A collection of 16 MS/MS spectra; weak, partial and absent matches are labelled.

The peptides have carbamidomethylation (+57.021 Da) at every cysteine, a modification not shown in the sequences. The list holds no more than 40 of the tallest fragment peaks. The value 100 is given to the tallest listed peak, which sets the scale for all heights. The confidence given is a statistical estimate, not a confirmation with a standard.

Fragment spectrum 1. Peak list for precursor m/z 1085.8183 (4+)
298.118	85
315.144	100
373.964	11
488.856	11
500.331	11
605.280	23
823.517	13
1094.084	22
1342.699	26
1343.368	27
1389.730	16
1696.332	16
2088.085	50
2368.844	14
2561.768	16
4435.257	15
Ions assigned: 605.280 (y5), 1389.730 (y12), 2088.085 (y19), 1094.084 (y20^2 +V), 1342.699 (y38^3), 315.144 (b2 +WQ), 298.118 (b2-NH3)
Match: WQPTSAAVVKDGKDESEIVLVIETNGALTAEEILKEATER
Conf.: 60%
Neutral mass: 4339.244 Da

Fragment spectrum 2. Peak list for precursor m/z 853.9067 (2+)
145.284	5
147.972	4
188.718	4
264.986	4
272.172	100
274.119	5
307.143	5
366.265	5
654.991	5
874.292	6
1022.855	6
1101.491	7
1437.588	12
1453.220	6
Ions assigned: 307.143 (y2 +CK), 1101.491 (y9)
Match: YVTEITAENLEHCK
Conf.: 60%
Neutral mass: 1705.799 Da

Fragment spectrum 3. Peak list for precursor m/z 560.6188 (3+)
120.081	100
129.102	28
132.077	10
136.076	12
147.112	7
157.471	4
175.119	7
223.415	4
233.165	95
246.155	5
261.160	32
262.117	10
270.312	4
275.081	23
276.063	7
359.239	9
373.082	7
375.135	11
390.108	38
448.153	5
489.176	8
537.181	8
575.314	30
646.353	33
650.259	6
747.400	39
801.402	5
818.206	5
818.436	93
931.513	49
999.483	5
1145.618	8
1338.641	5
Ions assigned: 147.112 (y1 +K), 575.314 (y5), 646.353 (y6 +A), 747.400 (y7 +T), 818.436 (y8 +A), 931.513 (y9 +I), 1145.618 (y11 +DV), 261.160 (b2 +LF), 650.259 (b5 +NCD), 129.102 (y1-H2O), 233.165 (a2), 262.117 (int. FN), 275.081 (int. NC), 276.063 (int. CD), 375.135 (int. CDV), 390.108 (int. NCD), 489.176 (int. NCDV), 120.081 (imm. F)
Match: LFNCDVIATAGNKEK
Conf.: 99%
Chemical formula: C72H118N20O24S | Theoretical neutral mass: 1678.8349 Da | Explained intensity: 87% | Neutral mass: 1678.835 Da

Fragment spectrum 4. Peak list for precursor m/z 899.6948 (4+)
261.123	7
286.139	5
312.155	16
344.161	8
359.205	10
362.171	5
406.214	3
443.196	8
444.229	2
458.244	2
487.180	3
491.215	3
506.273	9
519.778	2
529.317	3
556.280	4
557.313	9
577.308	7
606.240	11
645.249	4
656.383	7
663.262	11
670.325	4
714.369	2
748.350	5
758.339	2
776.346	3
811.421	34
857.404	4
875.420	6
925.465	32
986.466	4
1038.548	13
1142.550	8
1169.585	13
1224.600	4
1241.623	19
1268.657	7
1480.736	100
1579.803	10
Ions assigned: 359.205 (y3 +PSR), 506.273 (y4 +F), 577.308 (y5 +A), 714.369 (y6 +H), 811.421 (y7 +P), 406.214 (y7^2), 925.465 (y8 +N), 1038.548 (y9 +I), 519.778 (y9^2), 1169.585 (y10 +M), 1268.657 (y11 +V), 1480.736 (y13 +PD), 1579.803 (y14 +V), 444.229 (b5), 557.313 (b6 +L), 656.383 (b7 +V), 1142.550 (b11), 1241.623 (b12 +V), 1224.600 (b12-NH3), 529.317 (a6), 261.123 (int. PY), 286.139 (int. DGL), 312.155 (int. DVP), 344.161 (int. PYT-H2O), 362.171 (int. PYT), 443.196 (int. PDVM), 458.244 (int. MLVN), 487.180 (int. NQED), 491.215 (int. PYTE), 556.280 (int. PDVMI), 606.240 (int. PYTED), 663.262 (int. PYTEDG), 670.325 (int. PDVMIN)
Match: GVVGMLVNQEDVPYTEDGLVPDVMINPHAFPSR
Conf.: 99%
Chemical formula: C159H247N41O50S2 | Theoretical neutral mass: 3594.7487 Da | Explained intensity: 93% | Neutral mass: 3594.750 Da

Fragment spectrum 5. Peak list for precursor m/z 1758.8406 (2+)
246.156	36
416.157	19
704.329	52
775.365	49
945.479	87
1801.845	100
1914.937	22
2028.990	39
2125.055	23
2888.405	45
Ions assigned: 246.156 (y2 +AR), 704.329 (y7), 775.365 (y8 +A), 945.479 (y10 +GL), 1801.845 (y18), 1914.937 (y19 +L), 2028.990 (y20 +N), 2125.055 (y21-NH3)
Match: SGAPVSMPGMMDTILNLGLNDQTVEGLAAQSGDAR
Conf.: 60%
Neutral mass: 3515.667 Da

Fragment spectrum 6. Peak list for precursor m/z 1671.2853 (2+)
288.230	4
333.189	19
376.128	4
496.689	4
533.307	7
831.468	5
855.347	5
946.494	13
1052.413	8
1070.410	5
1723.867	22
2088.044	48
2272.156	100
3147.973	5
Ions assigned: 333.189 (y3 +TGR), 533.307 (y5 +SI), 831.468 (y8 +NLA), 946.494 (y9 +D), 1723.867 (y16), 2088.044 (y20), 2272.156 (y22 +PS), 855.347 (b10), 1070.410 (b12 +SQ), 1052.413 (b12-H2O)
Match: SSSSSSSSSASQPSPPAVTFSDDLVDNLASITGR
Conf.: 60%
Neutral mass: 3340.556 Da

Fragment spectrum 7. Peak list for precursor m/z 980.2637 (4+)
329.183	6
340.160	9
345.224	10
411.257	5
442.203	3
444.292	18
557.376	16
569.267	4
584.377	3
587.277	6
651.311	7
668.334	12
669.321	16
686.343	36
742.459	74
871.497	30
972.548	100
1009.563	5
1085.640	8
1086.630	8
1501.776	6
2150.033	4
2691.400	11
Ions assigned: 345.224 (y3 +LGR), 444.292 (y4 +V), 557.376 (y5 +I), 742.459 (y7 +GQ), 871.497 (y8 +E), 972.548 (y9 +T), 1085.640 (y10 +I), 2691.400 (y25), 587.277 (b6), 686.343 (b7 +V), 1009.563 (b10 +PIL), 340.160 (b4-H2O), 569.267 (b6-H2O), 668.334 (b7-H2O), 669.321 (b7-NH3), 329.183 (int. VTQ), 411.257 (int. PILS)
Match: NGSVTQVPILSMPADDITHPIPDLTGYITEGQIVLGR
Conf.: 90%
Chemical formula: C173H281N45O56S | Theoretical neutral mass: 3917.0245 Da | Explained intensity: 92% | Neutral mass: 3917.026 Da

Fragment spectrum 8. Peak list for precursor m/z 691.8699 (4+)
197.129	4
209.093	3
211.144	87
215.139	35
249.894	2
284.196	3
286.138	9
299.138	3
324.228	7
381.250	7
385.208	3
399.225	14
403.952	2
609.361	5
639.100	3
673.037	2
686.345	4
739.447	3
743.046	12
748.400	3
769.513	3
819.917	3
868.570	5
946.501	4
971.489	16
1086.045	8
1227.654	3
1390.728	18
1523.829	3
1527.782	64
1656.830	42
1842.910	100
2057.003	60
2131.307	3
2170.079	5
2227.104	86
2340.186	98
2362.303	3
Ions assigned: 1390.728 (y10), 1527.782 (y11 +H), 1656.830 (y12 +E), 1842.910 (y13 +W), 971.489 (y14^2 +V), 2057.003 (y15 +D), 686.345 (y15^3), 2170.079 (y16 +L), 2227.104 (y17 +G), 743.046 (y17^3), 2340.186 (y18 +L), 215.139 (b2 +LT), 819.917 (y12-H2O^2), 197.129 (b2-H2O), 284.196 (a3), 211.144 (int. PL), 286.138 (int. GLD), 324.228 (int. PLL), 381.250 (int. PLLG), 385.208 (int. GLDV), 399.225 (int. LGLD), 609.361 (int. PLLGLD)
Match: LTPLLGLDVWEHSYYLKYQNRR
Conf.: 90%
Chemical formula: C129H194N34O34 | Theoretical neutral mass: 2763.4497 Da | Explained intensity: 93% | Neutral mass: 2763.450 Da

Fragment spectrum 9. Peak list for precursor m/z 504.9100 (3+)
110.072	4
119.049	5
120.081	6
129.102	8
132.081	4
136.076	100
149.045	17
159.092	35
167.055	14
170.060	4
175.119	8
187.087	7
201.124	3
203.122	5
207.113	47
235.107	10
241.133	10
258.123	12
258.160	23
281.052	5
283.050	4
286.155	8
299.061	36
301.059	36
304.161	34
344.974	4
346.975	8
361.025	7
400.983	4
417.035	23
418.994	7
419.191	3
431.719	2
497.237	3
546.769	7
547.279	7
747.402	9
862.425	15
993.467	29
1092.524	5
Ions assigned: 175.119 (y1 +R), 304.161 (y2 +E), 419.191 (y3 +D), 547.279 (y4 +K), 747.402 (y6 +SI), 862.425 (y7 +D), 431.719 (y7^2), 993.467 (y8 +M), 497.237 (y8^2), 1092.524 (y9 +V), 546.769 (y9^2), 235.107 (b2 +YA), 286.155 (y2-H2O), 207.113 (a2), 201.124 (int. SI), 258.123 (int. AW), 136.076 (imm. Y), 159.092 (imm. W)
Match: YAWVMDSIKDER
Conf.: 99%
Chemical formula: C67H101N17O21S | Theoretical neutral mass: 1511.7079 Da | Explained intensity: 58% | Neutral mass: 1511.708 Da

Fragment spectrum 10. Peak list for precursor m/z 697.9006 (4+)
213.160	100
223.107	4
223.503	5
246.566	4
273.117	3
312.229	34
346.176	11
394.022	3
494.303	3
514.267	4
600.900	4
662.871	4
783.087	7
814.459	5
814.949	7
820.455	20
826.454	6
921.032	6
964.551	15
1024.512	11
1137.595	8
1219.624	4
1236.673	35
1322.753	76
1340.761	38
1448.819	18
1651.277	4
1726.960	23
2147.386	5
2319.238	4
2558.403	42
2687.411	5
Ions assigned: 1340.761 (y11), 820.455 (y14^2 +AID), 826.454 (y22^3), 213.160 (b2 +VI), 312.229 (b3 +V), 1448.819 (b14), 273.117 (y2-NH3), 1322.753 (y11-H2O), 2558.403 (y23-H2O)
Match: VIVIAATNRPNAIDPALRRPGRFDR
Conf.: 60%
Neutral mass: 2787.573 Da

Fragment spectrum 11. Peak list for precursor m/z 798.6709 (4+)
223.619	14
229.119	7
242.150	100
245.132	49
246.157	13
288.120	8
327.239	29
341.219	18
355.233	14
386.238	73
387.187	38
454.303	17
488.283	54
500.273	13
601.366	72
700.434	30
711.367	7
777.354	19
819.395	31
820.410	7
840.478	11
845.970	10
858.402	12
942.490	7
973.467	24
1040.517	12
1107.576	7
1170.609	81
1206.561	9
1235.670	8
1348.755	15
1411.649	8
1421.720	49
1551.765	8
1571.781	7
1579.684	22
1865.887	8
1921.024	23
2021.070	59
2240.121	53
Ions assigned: 386.238 (y4), 1107.576 (y10), 1235.670 (y11 +K), 1348.755 (y12 +L), 845.970 (y16^2), 2021.070 (y19 +TND), 245.132 (b2 +ML), 858.402 (b8), 1040.517 (b10-H2O)
Match: MLVDNLGDVTITNDGATILKEIDVQHPAAK
Conf.: 90%
Chemical formula: C138H231N37O47S | Theoretical neutral mass: 3190.6544 Da | Explained intensity: 23% | Neutral mass: 3190.654 Da

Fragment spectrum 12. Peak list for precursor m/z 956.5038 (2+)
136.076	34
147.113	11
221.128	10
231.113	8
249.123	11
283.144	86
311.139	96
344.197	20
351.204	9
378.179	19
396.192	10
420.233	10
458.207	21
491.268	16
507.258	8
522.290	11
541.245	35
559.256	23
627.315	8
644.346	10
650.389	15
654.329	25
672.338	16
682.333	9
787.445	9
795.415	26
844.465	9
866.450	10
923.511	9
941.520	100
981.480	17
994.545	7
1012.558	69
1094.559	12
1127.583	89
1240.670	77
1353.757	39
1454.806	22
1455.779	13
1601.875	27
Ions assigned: 147.113 (y1 +K), 522.290 (y4 +DFI), 650.389 (y5 +K), 787.445 (y6 +H), 844.465 (y7 +G), 941.520 (y8 +P), 1012.558 (y9 +A), 1127.583 (y10 +D), 1240.670 (y11 +I), 1353.757 (y12 +L), 1454.806 (y13 +T), 1601.875 (y14 +F), 311.139 (b2 +YF), 458.207 (b3 +F), 559.256 (b4 +T), 672.338 (b5 +L), 923.511 (y8-H2O), 994.545 (y9-H2O), 866.450 (y15-NH3^2), 541.245 (b4-H2O), 654.329 (b5-H2O), 283.144 (a2), 644.346 (a5), 221.128 (int. FT-CO), 231.113 (int. FT-H2O), 249.123 (int. FT), 378.179 (int. FFT-H2O), 396.192 (int. FFT), 420.233 (int. PGHK), 682.333 (int. PGHKDF), 136.076 (imm. Y)
Match: YFFTLIDAPGHKDFIK
Conf.: 99%
Chemical formula: C94H134N20O23 | Theoretical neutral mass: 1910.9931 Da | Explained intensity: 88% | Neutral mass: 1910.993 Da

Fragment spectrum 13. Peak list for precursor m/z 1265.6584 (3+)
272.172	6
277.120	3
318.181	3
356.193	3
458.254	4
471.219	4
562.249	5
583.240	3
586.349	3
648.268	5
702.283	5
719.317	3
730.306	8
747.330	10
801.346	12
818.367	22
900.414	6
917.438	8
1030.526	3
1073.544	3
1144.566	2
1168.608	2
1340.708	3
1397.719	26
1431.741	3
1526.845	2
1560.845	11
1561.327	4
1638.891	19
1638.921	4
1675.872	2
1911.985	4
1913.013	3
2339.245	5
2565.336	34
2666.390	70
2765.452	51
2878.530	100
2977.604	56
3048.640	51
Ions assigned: 272.172 (y2 +PR), 458.254 (y3 +W), 586.349 (y4 +K), 1073.544 (y9), 1144.566 (y10 +A), 1340.708 (y12 +PV), 1397.719 (y13 +G), 1638.891 (y15 +IK), 1911.985 (y18 +GTD), 2339.245 (y22), 2565.336 (y24 +PE), 2666.390 (y25 +T), 2765.452 (y26 +V), 2878.530 (y27 +L), 2977.604 (y28 +V), 3048.640 (y29 +A), 318.181 (b3 +VAF), 562.249 (b5 +ED), 747.330 (b7 +NA), 818.367 (b8 +A), 917.438 (b9 +V), 1030.526 (b10 +L), 730.306 (b7-NH3), 801.346 (b8-NH3), 900.414 (b9-NH3), 277.120 (int. FE), 356.193 (int. NAAV)
Match: VAFEDNAAVLVTPEGEIKGTDIKGPVASEAAEKWPR
Conf.: 99%
Chemical formula: C169H268N44O55 | Theoretical neutral mass: 3793.9527 Da | Explained intensity: 91% | Neutral mass: 3793.953 Da

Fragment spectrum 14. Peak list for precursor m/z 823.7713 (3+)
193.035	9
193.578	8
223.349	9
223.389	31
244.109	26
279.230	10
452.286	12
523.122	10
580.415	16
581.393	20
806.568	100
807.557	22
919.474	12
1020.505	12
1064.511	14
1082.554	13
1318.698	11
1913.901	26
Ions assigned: 919.474 (y9), 1082.554 (y10 +Y), 1064.511 (y10-H2O)
Match: AVMPALPPEPGTLIYEATTADLAK
Conf.: 60%
Neutral mass: 2468.292 Da

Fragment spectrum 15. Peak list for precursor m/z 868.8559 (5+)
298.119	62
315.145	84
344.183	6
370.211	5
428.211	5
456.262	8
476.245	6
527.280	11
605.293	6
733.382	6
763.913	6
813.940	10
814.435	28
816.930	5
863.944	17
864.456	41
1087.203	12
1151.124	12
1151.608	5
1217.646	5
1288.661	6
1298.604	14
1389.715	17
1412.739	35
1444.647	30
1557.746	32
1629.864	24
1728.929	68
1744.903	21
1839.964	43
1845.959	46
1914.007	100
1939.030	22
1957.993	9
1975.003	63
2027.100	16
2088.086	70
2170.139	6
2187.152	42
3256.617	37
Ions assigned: 476.245 (y4), 605.293 (y5 +E), 733.382 (y6 +K), 1217.646 (y10), 1288.661 (y11 +A), 1389.715 (y12 +T), 1744.903 (y16), 1845.959 (y17 +T), 1975.003 (y18 +E), 2088.086 (y19 +I), 2187.152 (y20 +V), 315.145 (b2 +WQ), 863.944 (y16-H2O^2), 864.456 (y16-NH3^2), 1957.993 (y18-NH3), 2170.139 (y20-NH3), 298.119 (b2-NH3), 344.183 (int. IET), 428.211 (int. PTSAA), 527.280 (int. PTSAAV)
Match: WQPTSAAVVKDGKDESEIVLVIETNGALTAEEILKEATER
Conf.: 90%
Chemical formula: C189H311N49O67 | Theoretical neutral mass: 4339.2435 Da | Explained intensity: 51% | Neutral mass: 4339.243 Da

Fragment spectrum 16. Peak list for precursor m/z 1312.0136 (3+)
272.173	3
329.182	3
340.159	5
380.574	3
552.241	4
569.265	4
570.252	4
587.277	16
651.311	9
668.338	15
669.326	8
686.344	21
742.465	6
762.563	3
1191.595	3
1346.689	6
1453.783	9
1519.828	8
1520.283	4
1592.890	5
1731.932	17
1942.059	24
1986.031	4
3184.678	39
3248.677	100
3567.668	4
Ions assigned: 1731.932 (y16), 1942.059 (y18 +PI), 3248.677 (y30), 587.277 (b6), 686.344 (b7 +V), 3184.678 (y30-CH4SO), 340.159 (b4-H2O), 569.265 (b6-H2O), 570.252 (b6-NH3), 668.338 (b7-H2O), 329.182 (int. VTQ)
Match: NGSVTQVPILSM(+15.99)PADDITHPIPDLTGYITEGQIVLGR
Conf.: 60%
Neutral mass: 3933.019 Da

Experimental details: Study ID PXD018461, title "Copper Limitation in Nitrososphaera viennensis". Taxonomy: Nitrososphaera viennensis EN76. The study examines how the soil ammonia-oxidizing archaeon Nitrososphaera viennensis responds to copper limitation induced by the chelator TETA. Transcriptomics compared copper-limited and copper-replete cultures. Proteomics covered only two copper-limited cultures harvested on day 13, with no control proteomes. Enzymatic digestion was performed using trypsin. The mass spectrometer was Q Exactive Plus. Where isotope peaks gave a fragment's charge, it was converted to its singly charged m/z.